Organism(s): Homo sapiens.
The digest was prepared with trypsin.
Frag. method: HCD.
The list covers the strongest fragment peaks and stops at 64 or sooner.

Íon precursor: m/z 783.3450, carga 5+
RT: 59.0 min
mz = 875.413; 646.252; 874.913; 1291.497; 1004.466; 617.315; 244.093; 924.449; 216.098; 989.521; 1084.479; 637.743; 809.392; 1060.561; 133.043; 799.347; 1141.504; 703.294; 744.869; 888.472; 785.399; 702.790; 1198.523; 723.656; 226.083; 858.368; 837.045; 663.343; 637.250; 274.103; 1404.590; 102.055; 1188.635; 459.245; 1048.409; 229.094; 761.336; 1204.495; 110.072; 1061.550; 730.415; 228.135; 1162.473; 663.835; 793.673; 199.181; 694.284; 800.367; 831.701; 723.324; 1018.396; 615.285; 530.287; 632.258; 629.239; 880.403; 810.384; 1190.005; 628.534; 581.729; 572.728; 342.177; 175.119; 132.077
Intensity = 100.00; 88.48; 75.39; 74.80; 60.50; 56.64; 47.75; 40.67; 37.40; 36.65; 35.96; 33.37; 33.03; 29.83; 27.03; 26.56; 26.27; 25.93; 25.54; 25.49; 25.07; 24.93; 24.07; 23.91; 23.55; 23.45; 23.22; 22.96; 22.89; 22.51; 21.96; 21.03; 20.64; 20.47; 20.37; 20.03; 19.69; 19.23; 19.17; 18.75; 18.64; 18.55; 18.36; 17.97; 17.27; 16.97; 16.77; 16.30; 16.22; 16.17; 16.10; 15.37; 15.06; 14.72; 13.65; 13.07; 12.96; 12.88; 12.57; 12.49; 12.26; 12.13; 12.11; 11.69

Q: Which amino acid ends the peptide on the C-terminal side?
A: Arginine, symbol R.

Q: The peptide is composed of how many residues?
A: Length: 33 residues.

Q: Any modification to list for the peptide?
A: Yes, record carbamidomethylation on C8, carbamidomethylation on C16 and carbamidomethylation on C17.

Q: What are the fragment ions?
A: 175.12 is y(1), 459.25 is y(3), 530.29 is y(4), 617.32 is y(5), 888.47 is y(8), 989.52 is y(9), 1060.56 is y(10), 1188.64 is y(11), 663.34 is y(12)(2+), 744.87 is y(13)(2+), 809.39 is y(14)(2+), 874.91 is y(15)(2+), 924.45 is y(16)(2+), 1004.47 is y(17)(2+), 1084.48 is y(18)(2+), 723.32 is y(18)(3+), 1141.50 is y(19)(2+), 761.34 is y(19)(3+), 1198.52 is y(20)(2+), 799.35 is y(20)(3+), 837.05 is y(21)(3+), 244.09 is b(2), 615.29 is b(5), 858.37 is b(7), 1018.40 is b(8), 1162.47 is b(10), 581.73 is b(10)(2+), 1291.50 is b(11), 646.25 is b(11)(2+), 1404.59 is b(12), 702.79 is b(12)(2+), 1190.01 is y(20)-NH3(2+), 226.08 is b(2)-H2O, 572.73 is b(10)-H2O(2+), 637.25 is b(11)-H2O(2+), 637.74 is b(11)-NH3(2+), 694.28 is b(12)-NH3(2+), 1204.50 is b(20)-NH3(2+), 216.10 is a(2), 228.14 is LN internal, 229.09 is NN internal, 274.10 is SGE internal, 342.18 is LNN internal, 102.06 is imm E, 110.07 is imm H, 133.04 is imm C(cam), 703.29 is b(12)(2+) isotope, 723.66 is y(18)(3+) isotope, 875.41 is y(15)(2+) isotope

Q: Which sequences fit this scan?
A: NENTRNEC[Carbamidomethyl]SGEILNNC[Carbamidomethyl]C[Carbamidomethyl]VMEYHQATGTLSAHFR [confident]

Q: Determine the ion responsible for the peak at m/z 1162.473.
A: Peak at m/z 1162.473, assigned b(10): the first 10 residues (NENTRNECSG), charge 1+.